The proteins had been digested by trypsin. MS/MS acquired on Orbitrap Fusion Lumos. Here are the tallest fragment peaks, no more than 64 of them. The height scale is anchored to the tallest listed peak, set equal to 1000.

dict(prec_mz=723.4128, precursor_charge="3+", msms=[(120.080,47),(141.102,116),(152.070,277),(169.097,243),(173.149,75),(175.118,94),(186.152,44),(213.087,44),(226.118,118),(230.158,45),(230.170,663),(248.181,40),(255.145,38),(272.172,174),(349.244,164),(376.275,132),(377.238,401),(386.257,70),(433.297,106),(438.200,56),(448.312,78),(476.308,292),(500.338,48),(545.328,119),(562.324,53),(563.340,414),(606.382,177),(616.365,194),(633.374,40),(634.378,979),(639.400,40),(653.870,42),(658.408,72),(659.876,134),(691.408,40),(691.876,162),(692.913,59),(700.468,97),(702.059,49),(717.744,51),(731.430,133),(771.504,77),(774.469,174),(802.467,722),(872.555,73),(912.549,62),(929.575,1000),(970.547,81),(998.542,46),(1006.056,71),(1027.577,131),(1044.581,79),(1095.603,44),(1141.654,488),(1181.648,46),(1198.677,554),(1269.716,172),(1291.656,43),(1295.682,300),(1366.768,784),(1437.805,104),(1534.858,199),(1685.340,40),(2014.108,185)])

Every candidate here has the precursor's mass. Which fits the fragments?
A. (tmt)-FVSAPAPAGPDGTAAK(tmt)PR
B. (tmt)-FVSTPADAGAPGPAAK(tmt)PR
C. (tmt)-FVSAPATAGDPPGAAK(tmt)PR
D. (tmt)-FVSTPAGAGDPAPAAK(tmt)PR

(A)

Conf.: 0.99
Identified fragments: immonium F = 120.080, internal AP-CO = 141.102, internal AP = 169.097, y1 = 175.118, internal PD = 213.087, internal PAG = 226.118, whole tag = 230.170, y2-NH3 = 255.145, y2 = 272.172, a1 = 349.244, b1 = 377.238, y5^2 = 386.257, internal PAGPD = 438.200, a2 = 448.312, b2 = 476.308, internal AAK(tmt) = 500.338, b3-H2O = 545.328, y9-H2O^2 = 562.324, b3 = 563.340, a4 = 606.382, b4-H2O = 616.365, b4 = 634.378, y4 = 700.468, precursor-NH3^3 = 717.744, b5 = 731.430, y5 = 771.504, a6 = 774.469, b6 = 802.467, y6 = 872.555, y7-NH3 = 912.549, y7 = 929.575, b9 = 1027.577, y9 = 1141.654, y10-NH3 = 1181.648, y10 = 1198.677, y11 = 1269.716, y12 = 1366.768, y13 = 1437.805, y14 = 1534.858